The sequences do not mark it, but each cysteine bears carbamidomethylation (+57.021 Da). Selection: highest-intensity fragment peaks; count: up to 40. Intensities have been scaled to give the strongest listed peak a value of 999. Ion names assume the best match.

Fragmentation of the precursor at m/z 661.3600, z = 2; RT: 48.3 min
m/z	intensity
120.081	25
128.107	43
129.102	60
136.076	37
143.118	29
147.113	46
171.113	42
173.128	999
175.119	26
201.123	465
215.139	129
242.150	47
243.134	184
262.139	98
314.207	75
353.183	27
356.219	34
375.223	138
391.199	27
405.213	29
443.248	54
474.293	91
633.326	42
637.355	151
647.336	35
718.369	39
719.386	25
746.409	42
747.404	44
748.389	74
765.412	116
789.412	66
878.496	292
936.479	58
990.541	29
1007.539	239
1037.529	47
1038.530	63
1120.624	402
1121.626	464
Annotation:
147.113,y1
262.139,y2
375.223,y3
474.293,y4
637.355,y5
765.412,y6
878.496,y7
1007.539,y8
1120.624,y9
201.123,b2
314.207,b3
443.248,b4
129.102,y1-H2O
747.404,y6-H2O
748.389,y6-NH3
173.128,a2
215.139,int(LE-CO)
242.150,int(LQ)
243.134,int(LE)
356.219,int(LEL)
391.199,int(QYV)
405.213,int(LQY)
136.076,immonium Y
1121.626,y9 isotope
Putative peptide: TVLELQYVLDK via the M+1 peak (90%)
Share of listed intensity explained: 87%; Bond coverage: 9 of 10; From protein: Caprin-1 (CAPRIN1, Q14444); Measured neutral mass: 1320.705 Da (M+1 peak)

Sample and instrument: The sample derives from Homo sapiens. Digested with trypsin. Which fragmentation method? HCD.